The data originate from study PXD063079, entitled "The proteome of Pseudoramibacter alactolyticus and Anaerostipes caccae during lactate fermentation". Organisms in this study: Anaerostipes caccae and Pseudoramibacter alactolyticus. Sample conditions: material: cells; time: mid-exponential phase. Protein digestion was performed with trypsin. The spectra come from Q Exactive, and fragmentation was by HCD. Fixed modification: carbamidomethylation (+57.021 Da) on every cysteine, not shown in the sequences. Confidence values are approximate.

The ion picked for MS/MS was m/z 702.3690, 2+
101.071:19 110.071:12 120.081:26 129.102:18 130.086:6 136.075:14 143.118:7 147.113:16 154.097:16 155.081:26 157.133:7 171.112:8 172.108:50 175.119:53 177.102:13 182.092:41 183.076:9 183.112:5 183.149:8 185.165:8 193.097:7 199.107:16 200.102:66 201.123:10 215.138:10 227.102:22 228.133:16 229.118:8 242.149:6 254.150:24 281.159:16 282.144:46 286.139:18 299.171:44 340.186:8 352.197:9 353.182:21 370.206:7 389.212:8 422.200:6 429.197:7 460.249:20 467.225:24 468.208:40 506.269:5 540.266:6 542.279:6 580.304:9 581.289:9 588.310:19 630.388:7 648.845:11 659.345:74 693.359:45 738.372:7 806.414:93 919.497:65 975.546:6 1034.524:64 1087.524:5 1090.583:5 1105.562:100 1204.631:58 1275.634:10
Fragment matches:
175.119: y1
389.212: y3
460.249: y4
588.310: y5
659.345: y6
806.414: y7
919.497: y8
1034.524: y9
1105.562: y10
1204.631: y11
200.102: b2
299.171: b3
370.206: b4
182.092: b2-H2O
183.076: b2-NH3
281.159: b3-H2O
282.144: b3-NH3
352.197: b4-H2O
353.182: b4-NH3
467.225: b5-H2O
468.208: b5-NH3
580.304: b6-H2O
581.289: b6-NH3
101.071: a1
172.108: a2
693.359: p-H2O^2
143.118: internal AV-CO
171.112: internal AV
201.123: internal DL-CO
229.118: internal DL
242.149: internal AVA
286.139: internal VAD
120.081: F immonium
Candidate sequences:
  QAVADLFAQAVDR | 99%
Share of listed intensity explained: 77% | Bond coverage: 10 of 12 | Source protein: Putative cell envelope integrity inner membrane protein TolA (HMP0721_1719, E6MI14) | Taxon: Pseudoramibacter alactolyticus | Precursor neutral mass: 1402.723 Da | Order taken from the database: Q1-A2, V11-D12